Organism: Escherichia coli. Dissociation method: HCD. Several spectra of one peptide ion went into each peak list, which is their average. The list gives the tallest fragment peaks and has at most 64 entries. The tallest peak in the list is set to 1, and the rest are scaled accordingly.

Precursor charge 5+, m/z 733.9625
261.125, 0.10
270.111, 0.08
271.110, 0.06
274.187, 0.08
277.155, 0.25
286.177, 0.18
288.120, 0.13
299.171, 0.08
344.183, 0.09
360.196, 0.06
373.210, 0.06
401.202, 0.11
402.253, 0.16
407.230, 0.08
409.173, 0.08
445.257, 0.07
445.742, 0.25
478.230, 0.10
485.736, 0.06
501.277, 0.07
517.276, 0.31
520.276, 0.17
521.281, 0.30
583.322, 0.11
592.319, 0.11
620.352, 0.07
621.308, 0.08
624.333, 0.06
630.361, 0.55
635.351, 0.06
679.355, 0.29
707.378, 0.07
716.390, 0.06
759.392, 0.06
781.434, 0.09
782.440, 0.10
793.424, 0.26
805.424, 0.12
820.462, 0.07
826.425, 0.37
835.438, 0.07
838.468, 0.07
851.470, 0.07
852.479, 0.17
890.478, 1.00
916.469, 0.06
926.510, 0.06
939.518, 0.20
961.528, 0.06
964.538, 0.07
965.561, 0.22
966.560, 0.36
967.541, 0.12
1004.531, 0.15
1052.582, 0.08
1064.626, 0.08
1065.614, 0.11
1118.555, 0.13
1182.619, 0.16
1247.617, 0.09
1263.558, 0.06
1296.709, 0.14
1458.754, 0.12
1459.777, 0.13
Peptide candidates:
#1 YLSFLTLKPTMYIAN(deam)VNEDGFENNPYLDQVR (tentative)
#2 YLSFLTLKPTMYIANVN(deam)EDGFENNPYLDQVR (tentative)
The fragments leave the site open.
Taxon: Escherichia coli
Interpreted peaks (top candidate):
261.125, 0.10 (internal PY)
270.111, 0.08 (?)
271.110, 0.06 (?)
274.187, 0.08 (y2)
277.155, 0.25 (b2)
286.177, 0.18 (?)
288.120, 0.13 (?)
299.171, 0.08 (?)
344.183, 0.09 (?)
360.196, 0.06 (?)
373.210, 0.06 (?)
401.202, 0.11 (?)
402.253, 0.16 (y3)
407.230, 0.08 (?)
409.173, 0.08 (?)
445.257, 0.07 (?)
445.742, 0.25 (y7++)
478.230, 0.10 (?)
485.736, 0.06 (?)
501.277, 0.07 (?)
517.276, 0.31 (y4)
520.276, 0.17 (?)
521.281, 0.30 (?)
583.322, 0.11 (?)
592.319, 0.11 (?)
620.352, 0.07 (?)
621.308, 0.08 (?)
624.333, 0.06 (b5)
630.361, 0.55 (y5)
635.351, 0.06 (?)
679.355, 0.29 (?)
707.378, 0.07 (b6-H2O)
716.390, 0.06 (?)
759.392, 0.06 (?)
781.434, 0.09 (?)
782.440, 0.10 (?)
793.424, 0.26 (y6)
805.424, 0.12 (?)
820.462, 0.07 (b7-H2O)
826.425, 0.37 (?)
835.438, 0.07 (?)
838.468, 0.07 (b7)
851.470, 0.07 (?)
852.479, 0.17 (?)
890.478, 1.00 (y7)
916.469, 0.06 (?)
926.510, 0.06 (?)
939.518, 0.20 (?)
961.528, 0.06 (?)
964.538, 0.07 (?)
965.561, 0.22 (?)
966.560, 0.36 (b8)
967.541, 0.12 (?)
1004.531, 0.15 (y8)
1052.582, 0.08 (?)
1064.626, 0.08 (?)
1065.614, 0.11 (?)
1118.555, 0.13 (y9)
1182.619, 0.16 (?)
1247.617, 0.09 (y10)
1263.558, 0.06 (?)
1296.709, 0.14 (?)
1458.754, 0.12 (b12)
1459.777, 0.13 (b12 iso1)